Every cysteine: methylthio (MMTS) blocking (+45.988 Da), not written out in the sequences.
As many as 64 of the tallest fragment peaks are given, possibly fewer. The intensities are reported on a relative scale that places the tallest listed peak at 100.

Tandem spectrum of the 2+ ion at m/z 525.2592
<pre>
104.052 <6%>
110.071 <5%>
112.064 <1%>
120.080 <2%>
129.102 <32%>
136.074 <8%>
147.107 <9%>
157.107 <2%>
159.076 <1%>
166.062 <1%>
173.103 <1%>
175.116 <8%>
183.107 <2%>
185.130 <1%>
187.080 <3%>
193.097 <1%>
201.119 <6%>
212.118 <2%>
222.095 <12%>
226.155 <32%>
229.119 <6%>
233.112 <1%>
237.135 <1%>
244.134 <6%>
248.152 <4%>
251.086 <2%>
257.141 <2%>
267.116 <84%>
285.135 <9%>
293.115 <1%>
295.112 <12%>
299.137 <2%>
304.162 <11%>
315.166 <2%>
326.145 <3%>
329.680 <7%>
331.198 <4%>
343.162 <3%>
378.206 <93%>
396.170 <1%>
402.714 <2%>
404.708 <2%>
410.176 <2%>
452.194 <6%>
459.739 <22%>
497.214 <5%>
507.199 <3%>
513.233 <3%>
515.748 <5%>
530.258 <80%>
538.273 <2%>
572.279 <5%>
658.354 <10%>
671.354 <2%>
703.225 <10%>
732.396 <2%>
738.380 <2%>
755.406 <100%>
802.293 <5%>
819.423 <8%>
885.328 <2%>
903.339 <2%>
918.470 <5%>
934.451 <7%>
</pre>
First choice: MYPKPEER [high]
PTMs: none
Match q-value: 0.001
Measured neutral mass: 1048.504 Da
Order not fixed by the main ion series: P5-E6, E7-R8
Ions assigned:
- 304.162: y2
- 530.258: y4
- 658.354: y5
- 329.680: y5^2
- 755.406: y6
- 378.206: y6^2
- 918.470: y7
- 459.739: y7^2
- 295.112: b2
- 157.107: y1-18
- 513.233: y4-17
- 738.380: y6-17
- 267.116: a2
- 226.155: int PK
- 104.052: immonium M
- 136.074: immonium Y

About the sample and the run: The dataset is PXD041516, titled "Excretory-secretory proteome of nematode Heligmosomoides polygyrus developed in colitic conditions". Organism of origin: Heligmosomoides polygyrus bakeri. Sample details: material: excretory-secretory products; time: L4 stage (6 days post infection). Proteins were digested with trypsin. The instrument was LTQ Orbitrap Elite.